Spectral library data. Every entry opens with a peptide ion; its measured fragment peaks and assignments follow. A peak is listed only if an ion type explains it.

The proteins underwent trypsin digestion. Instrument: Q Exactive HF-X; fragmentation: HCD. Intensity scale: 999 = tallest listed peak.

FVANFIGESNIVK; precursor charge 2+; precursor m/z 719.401
Masse 120.083 Int. 699 = imm(F); Masse 129.104 Int. 55 = y1-H2O; Masse 130.088 Int. 45 = y1-NH3; Masse 147.115 Int. 100 = y1
Masse 186.090 Int. 157 = internal AN; Masse 219.152 Int. 999 = a2; Masse 234.127 Int. 60 = internal NF-CO; Masse 246.185 Int. 95 = y2
Masse 247.148 Int. 601 = b2; Masse 262.123 Int. 59 = internal NF; Masse 285.160 Int. 46 = internal VAN; Masse 318.186 Int. 122 = b3
Masse 333.160 Int. 178 = internal ANF; Masse 415.201 Int. 66 = b4-NH3; Masse 432.230 Int. 92 = b4; Masse 473.315 Int. 46 = y4
Masse 551.304 Int. 37 = a5; Masse 560.349 Int. 121 = y5; Masse 562.272 Int. 49 = b5-NH3; Masse 579.301 Int. 107 = b5
Masse 689.391 Int. 61 = y6; Masse 746.414 Int. 738 = y7; Masse 859.500 Int. 484 = y8; Masse 1006.569 Int. 196 = y9
Masse 1120.616 Int. 165 = y10; Masse 1174.627 Int. 54 = y11-NH3; Masse 1191.653 Int. 381 = y11
Match confidence: 0.99

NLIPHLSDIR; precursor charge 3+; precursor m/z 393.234
Masse 110.073 Int. 178 = imm(H); Masse 200.142 Int. 398 = a2; Masse 288.207 Int. 999 = y2; Masse 370.711 Int. 369 = y6++
Masse 419.238 Int. 771 = y7++; Masse 490.270 Int. 206 = y4; Masse 550.269 Int. 235 = internal PHLSD; Masse 603.353 Int. 354 = y5
Masse 740.413 Int. 125 = y6
Match confidence: 0.99

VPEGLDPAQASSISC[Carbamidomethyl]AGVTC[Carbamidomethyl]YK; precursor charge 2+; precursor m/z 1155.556
Masse 169.136 Int. 98 = a2; Masse 197.131 Int. 101 = b2; Masse 227.105 Int. 64 = internal PE; Masse 297.161 Int. 71 = internal PAQ
Masse 310.182 Int. 119 = y2; Masse 326.176 Int. 87 = b3; Masse 383.199 Int. 71 = b4; Masse 468.288 Int. 161 = a5
Masse 470.213 Int. 160 = y3; Masse 496.285 Int. 161 = b5; Masse 512.242 Int. 437 = internal PEGLD; Masse 571.262 Int. 315 = y4
Masse 611.312 Int. 999 = b6; Masse 727.353 Int. 162 = y6; Masse 779.403 Int. 85 = b8; Masse 798.393 Int. 91 = y7
Masse 850.406 Int. 160 = y16++; Masse 907.463 Int. 143 = b9; Masse 978.500 Int. 104 = b10; Masse 1045.460 Int. 338 = y9
Masse 1106.026 Int. 300 = y21++; Masse 1146.543 Int. 78 = p-H2O++; Masse 1147.045 Int. 125 = p-NH3++; Masse 1158.553 Int. 70 = y10
Masse 1245.572 Int. 137 = y11; Masse 1332.614 Int. 260 = y12; Masse 1403.652 Int. 235 = y13; Masse 1531.705 Int. 112 = y14
Masse 1699.800 Int. 534 = y16; Masse 1814.833 Int. 107 = y17
Match confidence: 0.99